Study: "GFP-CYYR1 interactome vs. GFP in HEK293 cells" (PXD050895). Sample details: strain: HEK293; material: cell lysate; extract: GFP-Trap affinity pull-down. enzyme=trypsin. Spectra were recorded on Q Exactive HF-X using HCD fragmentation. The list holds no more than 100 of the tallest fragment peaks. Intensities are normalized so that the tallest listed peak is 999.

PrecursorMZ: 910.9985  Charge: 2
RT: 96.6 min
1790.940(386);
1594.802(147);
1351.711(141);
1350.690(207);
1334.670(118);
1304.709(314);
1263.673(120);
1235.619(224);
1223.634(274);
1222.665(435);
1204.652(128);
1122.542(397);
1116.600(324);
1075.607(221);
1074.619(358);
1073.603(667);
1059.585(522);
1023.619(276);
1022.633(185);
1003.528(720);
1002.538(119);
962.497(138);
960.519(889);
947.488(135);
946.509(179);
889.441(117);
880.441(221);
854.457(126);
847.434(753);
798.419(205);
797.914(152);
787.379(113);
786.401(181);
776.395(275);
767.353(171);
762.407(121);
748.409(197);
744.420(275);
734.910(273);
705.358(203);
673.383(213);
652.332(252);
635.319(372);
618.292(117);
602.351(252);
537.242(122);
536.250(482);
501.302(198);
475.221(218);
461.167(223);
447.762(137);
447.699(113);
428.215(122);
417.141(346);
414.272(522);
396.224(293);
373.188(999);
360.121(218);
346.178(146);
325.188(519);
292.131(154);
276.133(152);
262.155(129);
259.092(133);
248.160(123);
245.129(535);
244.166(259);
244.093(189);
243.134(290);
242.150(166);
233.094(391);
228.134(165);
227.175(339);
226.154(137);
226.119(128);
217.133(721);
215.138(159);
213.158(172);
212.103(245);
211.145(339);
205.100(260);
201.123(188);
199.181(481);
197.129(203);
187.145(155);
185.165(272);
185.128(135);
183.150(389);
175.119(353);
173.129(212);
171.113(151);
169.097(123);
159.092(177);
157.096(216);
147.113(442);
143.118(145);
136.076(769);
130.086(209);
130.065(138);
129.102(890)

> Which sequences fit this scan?
  ILPFQYVLCAATSPAVK, 0.99

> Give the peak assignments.
147.11 y1, 414.27 y4, 501.30 y5, 602.35 y6, 673.38 y7, 744.42 y8, 847.43 y9, 960.52 y10, 1059.59 y11, 1222.67 y12, 1350.69 y13, 1594.80 y15, 797.91 y15++, 854.46 y16++, 227.18 b2, 762.41 b6, 129.10 y1-H2O, 130.09 y1-NH3, 1204.65 y12-H2O, 199.18 a2, 373.19 int. PFQ, 536.25 int. PFQY, 635.32 int. PFQYV, 136.08 imm(Y), 798.42 y15++ isotope
Looks chimeric with: TMLELLNQLDGFEATK, charge 2, m/z 911.97; its peaks: 233.09 b2, 248.16 y2, 346.18 b3, 475.22 b4, 652.33 y6, 767.35 y7, 880.44 y8, 1122.54 y10, 1235.62 y11